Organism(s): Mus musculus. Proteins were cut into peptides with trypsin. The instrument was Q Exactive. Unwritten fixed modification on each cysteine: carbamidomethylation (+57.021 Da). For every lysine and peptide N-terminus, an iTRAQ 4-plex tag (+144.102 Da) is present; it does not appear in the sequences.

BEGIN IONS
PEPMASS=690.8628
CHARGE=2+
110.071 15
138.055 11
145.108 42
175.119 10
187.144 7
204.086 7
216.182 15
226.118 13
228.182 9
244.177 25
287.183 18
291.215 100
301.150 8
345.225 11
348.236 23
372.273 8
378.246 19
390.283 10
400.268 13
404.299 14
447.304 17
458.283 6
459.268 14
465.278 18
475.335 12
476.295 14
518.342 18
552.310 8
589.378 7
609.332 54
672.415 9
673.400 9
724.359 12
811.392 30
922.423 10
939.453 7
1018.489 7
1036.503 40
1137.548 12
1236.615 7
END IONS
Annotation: y1+ +K = 291.22 | y2+ +S = 378.25 | y3+ +S = 465.28 | y4+ +S = 552.31 | y5+ +G = 609.33 | y6+ +D = 724.36 | y7+ +S = 811.39 | y8+ +Q = 939.45 | y9+ +P = 1036.50 | y10+ +T = 1137.55 | b1+ +V = 244.18 | b2+ +T = 345.23 | y8-NH3+ = 922.42 | y9-H2O+ = 1018.49 | a1+ = 216.18 | internal PQ = 226.12 | intact tag = 145.11
Best match: VTPQSDGSSSK, confident, 99%
Chemical formula: C51[13C]6H97N15[15N]2O22 | Monoisotopic mass: 1379.7136 Da | Share of listed intensity explained: 61% | Bonds covered: 10 of 10 | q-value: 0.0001 | Protein match: Heat shock 70 kDa protein 4 (Hspa4, Q61316) | Position in protein: 467-477 | Neutral mass: 1379.711 Da | Order taken from the database: none